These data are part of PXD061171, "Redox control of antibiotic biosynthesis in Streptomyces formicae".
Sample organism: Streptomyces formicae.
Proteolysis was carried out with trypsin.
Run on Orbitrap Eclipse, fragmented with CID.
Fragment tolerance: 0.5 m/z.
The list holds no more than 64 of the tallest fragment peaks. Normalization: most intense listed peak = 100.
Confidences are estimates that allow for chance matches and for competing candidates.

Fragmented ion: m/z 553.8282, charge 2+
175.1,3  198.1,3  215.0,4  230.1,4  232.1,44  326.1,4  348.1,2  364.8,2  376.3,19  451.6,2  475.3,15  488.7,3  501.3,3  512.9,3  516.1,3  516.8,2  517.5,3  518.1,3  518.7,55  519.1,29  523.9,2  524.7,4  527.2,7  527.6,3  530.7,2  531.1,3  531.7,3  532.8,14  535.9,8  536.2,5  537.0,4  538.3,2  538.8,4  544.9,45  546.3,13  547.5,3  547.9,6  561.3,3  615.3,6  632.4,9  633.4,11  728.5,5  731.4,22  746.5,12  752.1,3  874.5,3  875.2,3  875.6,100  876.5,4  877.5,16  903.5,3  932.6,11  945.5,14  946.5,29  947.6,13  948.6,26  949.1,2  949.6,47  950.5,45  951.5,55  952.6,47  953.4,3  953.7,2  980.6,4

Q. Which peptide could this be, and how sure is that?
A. (tmtpro)-AVASLEGR (99%)

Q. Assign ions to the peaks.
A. b6 = 875.6; prec-H2O++ = 544.9; y2 = 232.1; y7 = 731.4; b1 = 376.3; b2 = 475.3; b3 = 546.3; b5 = 746.5; b7 = 932.6; b4 = 633.4; y6 = 632.4; b5-H2O = 728.5; y2-NH3 = 215.0; b6 M+1 = 876.5; b3 M+1 = 547.5; y1 = 175.1; y5 = 561.3